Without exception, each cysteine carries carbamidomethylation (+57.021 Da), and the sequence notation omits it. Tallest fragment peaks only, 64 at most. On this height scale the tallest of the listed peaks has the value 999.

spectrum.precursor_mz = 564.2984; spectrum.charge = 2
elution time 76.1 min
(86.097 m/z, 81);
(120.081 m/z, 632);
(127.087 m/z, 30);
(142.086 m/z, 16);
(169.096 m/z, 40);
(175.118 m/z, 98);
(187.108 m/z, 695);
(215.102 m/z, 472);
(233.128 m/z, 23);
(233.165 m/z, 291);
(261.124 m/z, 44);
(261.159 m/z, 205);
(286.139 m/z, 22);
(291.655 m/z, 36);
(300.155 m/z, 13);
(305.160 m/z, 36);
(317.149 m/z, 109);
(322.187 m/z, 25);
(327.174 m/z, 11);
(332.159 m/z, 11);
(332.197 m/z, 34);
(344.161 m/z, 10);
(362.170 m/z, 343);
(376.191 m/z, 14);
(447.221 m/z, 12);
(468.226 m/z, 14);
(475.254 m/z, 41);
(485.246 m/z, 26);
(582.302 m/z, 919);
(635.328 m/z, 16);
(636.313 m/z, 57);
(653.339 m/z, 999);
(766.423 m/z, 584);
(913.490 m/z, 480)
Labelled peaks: y1 +R = 175.118; y2 +F = 322.187; y3 +Y = 485.246; y4 +P = 582.302; y4++ = 291.655; y5 +A = 653.339; y5++ = 327.174; y6 +L = 766.423; y7 +F = 913.490; b2 +DV = 215.102; b3 +F = 362.170; b4 +L = 475.254; y2-NH3 = 305.160; y3-NH3 = 468.226; y5-NH3 = 636.313; b3-H2O = 344.161; a2 = 187.108; int(AP) = 169.096; int(PY-CO) = 233.128; int(FL-CO) = 233.165; int(PY) = 261.124; int(FL) = 261.159; int(APY) = 332.159; int(FLA) = 332.197; imm. L/I = 86.097; imm. F = 120.081
Suggested sequence: DVFLAPYFR (confidence 99%)
Chemical formula: C56H78N12O13
Precursor error: +1.0 ppm
Explained intensity: 96%
Observed mass: 1126.582 Da
Cleavage: one end was not made by the enzyme

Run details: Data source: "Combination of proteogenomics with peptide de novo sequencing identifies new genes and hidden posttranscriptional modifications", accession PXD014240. The sample derives from Sordaria macrospora. Recorded for this sample: strain: R19027 (wild type); genotype: wild type; genome: PRJNA391581; material: mycelium; time: 7 days; medium: BMM liquid medium; method: trypsin digestion, pH 8. The digesting enzyme was trypsin.